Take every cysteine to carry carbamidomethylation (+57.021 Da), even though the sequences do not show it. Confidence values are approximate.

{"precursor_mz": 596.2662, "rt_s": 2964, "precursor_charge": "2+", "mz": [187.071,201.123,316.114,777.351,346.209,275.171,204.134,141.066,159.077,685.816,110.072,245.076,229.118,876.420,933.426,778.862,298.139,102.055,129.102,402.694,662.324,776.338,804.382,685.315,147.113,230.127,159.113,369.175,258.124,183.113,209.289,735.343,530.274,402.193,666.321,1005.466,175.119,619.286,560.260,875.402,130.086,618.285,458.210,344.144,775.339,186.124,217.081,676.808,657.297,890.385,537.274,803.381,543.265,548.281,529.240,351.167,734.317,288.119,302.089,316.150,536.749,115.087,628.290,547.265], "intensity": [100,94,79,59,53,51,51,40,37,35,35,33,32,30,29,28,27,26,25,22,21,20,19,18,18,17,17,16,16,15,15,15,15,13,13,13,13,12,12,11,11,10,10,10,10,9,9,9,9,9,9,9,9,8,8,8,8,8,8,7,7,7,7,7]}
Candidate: ADEVDNW(+15.99)AAGK [0.90]
Theoretical neutral mass: 1190.5204 Da; Precursor mass error: -2.1 ppm; Backbone bonds with an ion: 9 of 10; Neutral mass: 1190.518 Da; Order not shown by the fragments: A1-D2
Explained peaks:
102.055: immonium E
129.102: y_1-H2O
130.086: y_1-NH3
147.113: y_1
159.077: a_2
186.124: y_2-H2O
187.071: b_2
204.134: y_2
275.171: y_3
288.119: a_3
316.114: b_3
344.144: int. DEV
346.209: y_4
548.281: y_5
662.324: y_6
777.351: y_7
876.420: y_8
1005.466: y_9

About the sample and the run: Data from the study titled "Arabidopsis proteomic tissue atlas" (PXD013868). The specimen is from Arabidopsis thaliana. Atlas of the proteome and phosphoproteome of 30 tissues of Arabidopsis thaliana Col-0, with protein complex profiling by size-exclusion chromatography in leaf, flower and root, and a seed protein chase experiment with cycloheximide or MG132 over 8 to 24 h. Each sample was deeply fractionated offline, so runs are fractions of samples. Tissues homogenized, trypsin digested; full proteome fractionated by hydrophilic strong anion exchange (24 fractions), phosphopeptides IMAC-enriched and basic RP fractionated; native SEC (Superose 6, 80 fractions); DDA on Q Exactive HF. The sample: strain: Columbia-0; genotype: wild type. The proteins were cleaved with trypsin. Data were collected with HCD fragmentation on Q Exactive HF.